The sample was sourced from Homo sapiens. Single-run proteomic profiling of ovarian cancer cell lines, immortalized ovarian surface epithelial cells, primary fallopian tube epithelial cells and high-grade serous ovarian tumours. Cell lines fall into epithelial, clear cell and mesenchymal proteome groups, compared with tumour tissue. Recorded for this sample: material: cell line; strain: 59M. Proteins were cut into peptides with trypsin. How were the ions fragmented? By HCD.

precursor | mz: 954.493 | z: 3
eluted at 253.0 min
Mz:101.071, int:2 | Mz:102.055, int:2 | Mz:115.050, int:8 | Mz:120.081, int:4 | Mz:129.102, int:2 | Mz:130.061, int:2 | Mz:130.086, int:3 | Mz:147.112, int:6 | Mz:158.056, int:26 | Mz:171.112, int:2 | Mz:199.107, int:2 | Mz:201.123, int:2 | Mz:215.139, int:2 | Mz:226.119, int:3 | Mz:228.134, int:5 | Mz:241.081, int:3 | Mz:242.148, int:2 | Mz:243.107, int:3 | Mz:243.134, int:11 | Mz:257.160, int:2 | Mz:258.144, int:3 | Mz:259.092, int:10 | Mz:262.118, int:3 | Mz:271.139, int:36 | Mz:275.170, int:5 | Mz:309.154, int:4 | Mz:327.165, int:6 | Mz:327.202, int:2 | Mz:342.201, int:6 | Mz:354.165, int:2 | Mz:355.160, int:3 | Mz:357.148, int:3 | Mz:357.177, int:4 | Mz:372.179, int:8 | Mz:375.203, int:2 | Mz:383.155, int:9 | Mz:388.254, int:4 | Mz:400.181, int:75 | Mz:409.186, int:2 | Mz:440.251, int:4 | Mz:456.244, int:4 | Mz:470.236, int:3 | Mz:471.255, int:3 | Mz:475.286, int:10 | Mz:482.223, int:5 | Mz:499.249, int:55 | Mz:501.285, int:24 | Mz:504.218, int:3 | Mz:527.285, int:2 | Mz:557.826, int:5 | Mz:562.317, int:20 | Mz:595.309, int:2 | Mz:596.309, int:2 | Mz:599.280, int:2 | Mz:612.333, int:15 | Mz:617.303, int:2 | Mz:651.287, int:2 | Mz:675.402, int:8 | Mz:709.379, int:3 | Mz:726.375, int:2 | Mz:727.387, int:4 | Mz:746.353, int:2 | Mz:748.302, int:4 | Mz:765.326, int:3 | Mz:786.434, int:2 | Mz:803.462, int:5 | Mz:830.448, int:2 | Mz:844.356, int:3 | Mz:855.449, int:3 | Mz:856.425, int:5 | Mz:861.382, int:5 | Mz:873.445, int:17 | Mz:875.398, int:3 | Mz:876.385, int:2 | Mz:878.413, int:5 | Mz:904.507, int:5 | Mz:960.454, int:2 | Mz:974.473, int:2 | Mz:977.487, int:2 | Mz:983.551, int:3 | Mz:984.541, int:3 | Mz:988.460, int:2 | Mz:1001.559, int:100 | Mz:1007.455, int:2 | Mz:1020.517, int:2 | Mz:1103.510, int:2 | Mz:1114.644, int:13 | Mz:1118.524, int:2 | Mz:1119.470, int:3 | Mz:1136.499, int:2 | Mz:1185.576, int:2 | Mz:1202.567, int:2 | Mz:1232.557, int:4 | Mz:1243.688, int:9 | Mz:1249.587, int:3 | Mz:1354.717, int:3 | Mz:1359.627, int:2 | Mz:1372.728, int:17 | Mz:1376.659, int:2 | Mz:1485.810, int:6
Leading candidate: [+43.0058]-NLEVLNFFNNQIEELPTQISSLQK (prob. 0.99)
PTMs: carbamylation on the N-terminus
Theoretical neutral mass: 2860.4607 Da
Backbone bonds with an ion: 21 of 23
Source protein: Ras suppressor protein 1 (RSU1, Q15404)
Ions assigned: y1 = 147.112, y2 = 275.170, y3 = 388.254, y4 = 475.286, y5 = 562.317, y6 = 675.402, y7 = 803.462, y8 = 904.507, y9 = 1001.559, y9++ = 501.285, y10 = 1114.644, y10++ = 557.826, y11 = 1243.688, y12 = 1372.728, y13 = 1485.810, b1 = 158.056, b2 = 271.139, b3 = 400.181, b4 = 499.249, b5 = 612.333, b6 = 726.375, b7 = 873.445, b8 = 1020.517, b11 = 1376.659, y1-H2O = 129.102, y1-NH3 = 130.086, y2-H2O = 257.160, y2-NH3 = 258.144, y7-NH3 = 786.434, y9-H2O = 983.551, y9-NH3 = 984.541, y12-H2O = 1354.717, b3-NH3 = 383.155, b4-NH3 = 482.223, b5-NH3 = 595.309, b7-NH3 = 856.425, b11-NH3 = 1359.627, a1 = 130.061, a4 = 471.255, internal-PT-CO = 171.112, internal-PT = 199.107, internal-IS = 201.123, internal-LE-CO = 215.139, internal-LN = 228.134, internal-EE-H2O = 241.081, internal-QI = 242.148, internal-NQ = 243.107, internal-LE = 243.134, internal-EE = 259.092, internal-NF = 262.118, internal-PTQ-H2O = 309.154, internal-PTQ = 327.165, internal-VLN = 327.202, internal-LEV = 342.201, internal-NNQ = 357.148, internal-LNF = 375.203, internal-NFF = 409.186, internal-LPTQ = 440.251, internal-EVLN = 456.244, internal-NNQI = 470.236, internal-FNNQ = 504.218, imm Q = 101.071, imm E = 102.055, imm F = 120.081